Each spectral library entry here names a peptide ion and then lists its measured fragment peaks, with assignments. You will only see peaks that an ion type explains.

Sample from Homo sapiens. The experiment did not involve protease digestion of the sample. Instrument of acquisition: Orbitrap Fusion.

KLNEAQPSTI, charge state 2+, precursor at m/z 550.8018
132.102 21 y1
215.139 23 y2-H2O
233.150 27 y2
417.237 20 y4
485.274 10 b4
556.311 35 b5
667.346 17 b6-NH3
684.369 100 b6
850.446 16 b8-H2O
868.453 19 b8
Reliability: secure, 99%

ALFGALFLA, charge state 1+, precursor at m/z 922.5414
185.129 20 b2
203.140 19 y2
332.198 47 b3
361.224 33 a4
389.219 75 b4
432.262 90 a5
460.257 100 b5
545.344 31 a6
573.341 22 b6
Reliability: secure, 99%